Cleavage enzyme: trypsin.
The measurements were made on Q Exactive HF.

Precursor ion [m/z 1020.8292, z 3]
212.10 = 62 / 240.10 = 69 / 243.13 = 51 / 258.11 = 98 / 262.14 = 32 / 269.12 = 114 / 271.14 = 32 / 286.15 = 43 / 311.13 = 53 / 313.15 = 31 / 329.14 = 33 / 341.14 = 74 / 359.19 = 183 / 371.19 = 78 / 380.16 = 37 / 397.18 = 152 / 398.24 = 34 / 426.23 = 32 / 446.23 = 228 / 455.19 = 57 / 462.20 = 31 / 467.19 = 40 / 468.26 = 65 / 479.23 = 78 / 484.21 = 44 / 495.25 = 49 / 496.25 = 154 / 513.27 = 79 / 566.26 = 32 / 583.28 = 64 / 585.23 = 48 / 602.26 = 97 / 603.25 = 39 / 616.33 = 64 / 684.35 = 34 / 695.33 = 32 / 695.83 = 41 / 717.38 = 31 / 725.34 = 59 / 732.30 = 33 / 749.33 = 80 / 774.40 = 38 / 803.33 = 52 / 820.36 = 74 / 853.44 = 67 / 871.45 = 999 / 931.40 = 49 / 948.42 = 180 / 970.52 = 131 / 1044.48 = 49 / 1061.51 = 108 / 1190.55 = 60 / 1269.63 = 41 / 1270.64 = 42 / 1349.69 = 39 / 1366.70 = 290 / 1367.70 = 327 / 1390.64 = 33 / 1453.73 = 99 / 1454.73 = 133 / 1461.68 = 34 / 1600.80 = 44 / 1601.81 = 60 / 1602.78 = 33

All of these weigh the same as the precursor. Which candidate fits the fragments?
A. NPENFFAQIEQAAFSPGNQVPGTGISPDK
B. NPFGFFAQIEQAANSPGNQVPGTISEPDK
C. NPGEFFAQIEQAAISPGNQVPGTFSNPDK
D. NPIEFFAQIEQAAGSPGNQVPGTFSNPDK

A, namely NPENFFAQIEQAAFSPGNQVPGTGISPDK.

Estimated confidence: very strong, 99%
Assigned peaks: y9+ (871.45), y14+ isotope (1367.70), y14+ (1366.70), y4+ (446.23), y3+ (359.19), b8+ (948.42), int PGNQV (496.25), int PGNQ (397.18), y15+ isotope (1454.73), y10+ (970.52), int PGN (269.12), b9+ (1061.51), y15+ (1453.73), int EQ (258.11), b5+ (602.26), b6+ (749.33), int PGTGIS (513.27), int QIE (371.19), b7+ (820.36), b3+ (341.14), int EQ-H2O (240.10), y9-H2O+ (853.44), y6+ (616.33), b2+ (212.10), y16+ isotope (1601.81), b10+ (1190.55), b4+ (455.19), int EQA-H2O (311.13), b7-NH3+ (803.33), int IE (243.13), b8-NH3+ (931.40), b9-NH3+ (1044.48), b5-NH3+ (585.23), y16+ (1600.80), y8+ (774.40), int EQA (329.14), b6-NH3+ (732.30), int PGTGI (426.23), int QAA (271.14), y2+ (262.14), a3+ (313.15), y7+ (717.38)